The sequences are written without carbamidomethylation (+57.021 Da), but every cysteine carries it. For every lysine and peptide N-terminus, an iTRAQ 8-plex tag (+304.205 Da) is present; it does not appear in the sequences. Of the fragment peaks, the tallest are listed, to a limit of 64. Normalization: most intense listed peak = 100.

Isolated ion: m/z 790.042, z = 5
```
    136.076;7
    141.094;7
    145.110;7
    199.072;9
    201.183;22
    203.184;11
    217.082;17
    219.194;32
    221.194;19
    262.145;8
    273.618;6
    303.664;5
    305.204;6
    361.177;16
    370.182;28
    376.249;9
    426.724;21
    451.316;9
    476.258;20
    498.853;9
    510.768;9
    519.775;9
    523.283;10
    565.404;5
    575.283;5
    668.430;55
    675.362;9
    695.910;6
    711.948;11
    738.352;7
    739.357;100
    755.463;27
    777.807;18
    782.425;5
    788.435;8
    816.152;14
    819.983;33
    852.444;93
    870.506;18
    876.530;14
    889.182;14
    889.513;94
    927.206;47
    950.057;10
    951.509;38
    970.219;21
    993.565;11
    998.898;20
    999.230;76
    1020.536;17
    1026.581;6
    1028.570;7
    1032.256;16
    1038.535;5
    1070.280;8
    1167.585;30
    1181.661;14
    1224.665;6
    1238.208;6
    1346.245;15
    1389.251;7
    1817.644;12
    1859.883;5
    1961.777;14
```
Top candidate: AM[Oxidation]TDLVSELGYDKFLESSPNQLKK, probability 0.99
Modifications: oxidation on M2
Chemical formula: C148[13C]28H289N41[15N]4O53S
Theoretical neutral mass: 3945.1844 Da
Bonds covered: 19 of 23
Precursor neutral mass: 3945.174 Da
Stretches of unproven order: T3-D4, P19-Q21, L22-K23
Ion assignments: 451.316 is y1, 498.853 is y3 2+, 668.430 is y6 2+, 711.948 is y7 2+, 755.463 is y8 2+, 819.983 is y9 2+, 876.530 is y10 2+, 950.057 is y11 2+, 777.807 is y12 3+, 816.152 is y13 3+, 870.506 is y14 3+, 889.513 is y15 3+, 927.206 is y16 3+, 970.219 is y17 3+, 999.230 is y18 3+, 1032.256 is y19 3+, 376.249 is b1, 523.283 is b2, 739.357 is b4, 852.444 is b5, 951.509 is b6, 1038.535 is b7, 1167.585 is b8, 675.362 is b4-CH4SO, 788.435 is b5-CH4SO, 1020.536 is b7-H2O, 199.072 is int. TD-H2O, 217.082 is int. TD, 136.076 is immonium Y

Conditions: Origin (species): Phaeodactylum tricornutum. The sample: material: cells; fraction: fraction 3. Spectra from LTQ Orbitrap Velos.